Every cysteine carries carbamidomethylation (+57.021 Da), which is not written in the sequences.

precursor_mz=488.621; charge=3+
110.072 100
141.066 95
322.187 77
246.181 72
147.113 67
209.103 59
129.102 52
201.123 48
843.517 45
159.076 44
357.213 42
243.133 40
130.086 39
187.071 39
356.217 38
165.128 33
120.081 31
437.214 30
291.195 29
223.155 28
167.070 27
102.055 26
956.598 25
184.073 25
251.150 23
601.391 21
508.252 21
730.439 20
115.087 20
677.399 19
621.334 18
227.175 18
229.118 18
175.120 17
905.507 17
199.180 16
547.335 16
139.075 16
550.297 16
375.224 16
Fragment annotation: 147.11 = y1 +K; 246.18 = y2 +V; 375.22 = y3 +E; 601.39 = y5 +LL; 730.44 = y6 +E; 843.52 = y7 +L; 956.60 = y8 +I; 547.34 = y9++ +H; 187.07 = b2 +AD; 508.25 = b5 +IAH; 621.33 = b6 +I; 129.10 = y1-H2O; 130.09 = y1-NH3; 357.21 = y3-H2O; 159.08 = a2; 199.18 = IL-CO internal; 201.12 = DI-CO internal; 209.10 = AH internal; 223.16 = HI-CO internal; 227.18 = IL internal; 229.12 = DI internal; 243.13 = LE internal; 251.15 = HI internal; 322.19 = IAH internal; 356.22 = ILE internal; 437.21 = DIAH internal; 102.06 = Imm-E; 110.07 = Imm-H
Ranked matches:
#1 ADIAHILELLEVK	firm
PTMs: none
Molecular formula: C67H114N16O20
Theoretical neutral mass: 1462.8395 Da
Matched intensity: 76%
Bonds covered: 9 of 12
Protein match: Uncharacterized protein (NCU00265, Q7RZU8)

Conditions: Biological source: Neurospora crassa. Sample details: strain: FGSC 2489; genotype: wild type; medium: Vogel's salts, pre-grown on 2% sucrose; treatment: glucomannodextrins; dose: 2 mM; time: 2 minute. Cleavage enzyme: trypsin. Analysis was carried out on Q Exactive.